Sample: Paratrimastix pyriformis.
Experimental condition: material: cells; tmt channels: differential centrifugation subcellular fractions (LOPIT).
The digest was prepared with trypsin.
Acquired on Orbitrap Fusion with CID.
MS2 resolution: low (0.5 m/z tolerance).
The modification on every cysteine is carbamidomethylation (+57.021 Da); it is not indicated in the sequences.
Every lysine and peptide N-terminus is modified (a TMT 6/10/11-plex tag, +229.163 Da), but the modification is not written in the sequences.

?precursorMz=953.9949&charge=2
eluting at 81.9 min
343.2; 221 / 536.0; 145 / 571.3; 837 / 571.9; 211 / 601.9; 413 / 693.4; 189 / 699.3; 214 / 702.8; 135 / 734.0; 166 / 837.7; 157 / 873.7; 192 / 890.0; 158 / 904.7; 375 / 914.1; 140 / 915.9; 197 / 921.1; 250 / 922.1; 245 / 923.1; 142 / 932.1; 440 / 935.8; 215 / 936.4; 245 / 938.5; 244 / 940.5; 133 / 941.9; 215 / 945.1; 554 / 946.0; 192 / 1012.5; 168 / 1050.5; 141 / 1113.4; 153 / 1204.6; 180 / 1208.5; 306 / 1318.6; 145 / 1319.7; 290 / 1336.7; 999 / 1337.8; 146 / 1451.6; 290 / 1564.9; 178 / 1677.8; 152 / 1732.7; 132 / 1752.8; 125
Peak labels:
y5+ 693.4
y8+ 1050.5
y10+ 1208.5
y11+ 1336.7
y12+ 1451.6
y13+ 1564.9
b1+ 343.2
b3+ 571.3
b4+ 699.3
b8+ 1113.4
b13+ 1732.7
y11-H2O+ 1318.6
precursor-H2O++ 945.1
y11+ 13C 1337.8
Plausible peptides:
  LLDQTGQQTFQNER	99%
Mods: only the fixed ones
Calculated mass: 1905.9747 Da
Mass error: +0.3 ppm
Share of listed intensity explained: 45%
Cleavages seen: 8 of 13
Neutral mass: 1905.975 Da
Stretches of unproven order: T5-G6, F10-E13